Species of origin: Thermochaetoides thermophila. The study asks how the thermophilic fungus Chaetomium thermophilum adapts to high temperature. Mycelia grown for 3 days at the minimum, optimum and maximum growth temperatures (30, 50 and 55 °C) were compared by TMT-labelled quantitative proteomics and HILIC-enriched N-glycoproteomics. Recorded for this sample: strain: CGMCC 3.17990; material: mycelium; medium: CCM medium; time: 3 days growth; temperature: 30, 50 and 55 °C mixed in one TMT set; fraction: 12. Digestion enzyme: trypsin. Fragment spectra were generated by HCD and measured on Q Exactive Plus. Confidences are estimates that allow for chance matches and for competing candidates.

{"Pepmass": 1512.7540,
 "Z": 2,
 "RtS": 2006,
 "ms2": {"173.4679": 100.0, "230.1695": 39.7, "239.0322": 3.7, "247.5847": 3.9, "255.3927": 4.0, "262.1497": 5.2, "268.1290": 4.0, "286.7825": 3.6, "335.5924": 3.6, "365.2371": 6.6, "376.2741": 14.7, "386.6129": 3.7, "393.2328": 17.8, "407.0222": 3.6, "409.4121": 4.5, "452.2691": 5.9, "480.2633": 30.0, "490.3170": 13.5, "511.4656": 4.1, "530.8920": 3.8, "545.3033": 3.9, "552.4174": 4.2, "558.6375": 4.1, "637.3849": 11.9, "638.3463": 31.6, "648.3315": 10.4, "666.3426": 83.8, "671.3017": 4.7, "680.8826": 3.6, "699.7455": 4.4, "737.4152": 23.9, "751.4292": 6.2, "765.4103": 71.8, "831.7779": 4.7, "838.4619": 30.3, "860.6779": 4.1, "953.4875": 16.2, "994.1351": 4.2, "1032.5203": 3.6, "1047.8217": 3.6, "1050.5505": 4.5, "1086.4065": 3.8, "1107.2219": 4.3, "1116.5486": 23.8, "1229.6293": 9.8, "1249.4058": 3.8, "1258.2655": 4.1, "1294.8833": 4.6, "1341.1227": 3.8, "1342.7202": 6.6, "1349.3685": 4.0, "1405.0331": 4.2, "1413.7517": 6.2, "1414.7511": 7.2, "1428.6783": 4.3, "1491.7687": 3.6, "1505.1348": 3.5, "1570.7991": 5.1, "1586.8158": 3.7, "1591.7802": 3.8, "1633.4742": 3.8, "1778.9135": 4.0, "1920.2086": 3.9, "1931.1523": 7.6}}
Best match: (+229.16)-YSWVPSTFNGAGDALIYDSNFNK(+229.16)
Estimated confidence: 0.99
Explained intensity: 64% | Bond coverage: 15 of 22 | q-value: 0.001 | Order taken from the database: P5-T7, F8-D13
Ions assigned: 230.17 tag ion; 365.24 a1; 376.27 y1; 393.23 b1; 452.27 a2; 480.26 b2; 490.32 y2; 637.38 y3; 638.35 a3; 648.33 b3-H2O; 666.34 b3; 737.42 a4; 751.43 y4; 765.41 b4; 838.46 y5; 953.49 y6; 1050.55 b7; 1116.55 y7; 1229.63 y8; 1342.72 y9; 1413.75 y10; 1414.75 y10 13C